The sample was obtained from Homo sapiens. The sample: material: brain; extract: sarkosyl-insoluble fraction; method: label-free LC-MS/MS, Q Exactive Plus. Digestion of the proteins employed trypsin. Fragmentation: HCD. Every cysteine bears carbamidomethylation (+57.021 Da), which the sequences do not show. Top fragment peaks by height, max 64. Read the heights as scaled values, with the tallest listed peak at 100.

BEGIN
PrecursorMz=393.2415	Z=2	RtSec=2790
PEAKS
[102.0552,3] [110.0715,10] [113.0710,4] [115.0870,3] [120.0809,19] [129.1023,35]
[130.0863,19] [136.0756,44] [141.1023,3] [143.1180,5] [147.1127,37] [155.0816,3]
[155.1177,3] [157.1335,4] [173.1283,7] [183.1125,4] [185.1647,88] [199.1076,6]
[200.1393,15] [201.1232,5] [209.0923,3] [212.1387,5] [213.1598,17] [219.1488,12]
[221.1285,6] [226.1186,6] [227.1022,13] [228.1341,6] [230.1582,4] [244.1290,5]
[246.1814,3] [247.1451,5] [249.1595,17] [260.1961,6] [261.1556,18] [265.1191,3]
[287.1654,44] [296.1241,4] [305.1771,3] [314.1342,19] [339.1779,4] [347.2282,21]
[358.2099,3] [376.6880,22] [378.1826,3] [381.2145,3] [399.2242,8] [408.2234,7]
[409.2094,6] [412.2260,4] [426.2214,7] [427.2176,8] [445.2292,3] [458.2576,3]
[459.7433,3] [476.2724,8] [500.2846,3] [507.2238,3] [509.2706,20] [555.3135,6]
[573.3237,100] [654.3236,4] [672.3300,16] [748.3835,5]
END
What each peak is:
147.1127 y1
260.1961 y2
347.2282 y3
476.2724 y4
573.3237 y5
287.1654 y5++
213.1598 b2
129.1023 y1-H2O
130.0863 y1-NH3
458.2576 y4-H2O
555.3135 y5-H2O
185.1647 a2
173.1283 internal SL-CO
183.1125 internal SL-H2O
199.1076 internal PE-CO
201.1232 internal SL
209.0923 internal PE-H2O
227.1022 internal PE
296.1241 internal PES-H2O
314.1342 internal PES
427.2176 internal PESL
102.0552 Imm-E
Top candidate: LVPESLK (confident)
PTMs: none; Chemical formula: C36H64N8O11; Calculated monoisotopic mass: 784.4695 Da; Precursor error: -1.3 ppm; Matched intensity: 58%; Cleavages seen: 5 of 6; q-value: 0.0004; Source protein: Spartin (SPART, Q8N0X7); Protein positions: 520-526; Organism: Homo sapiens; Neutral mass: 784.468 Da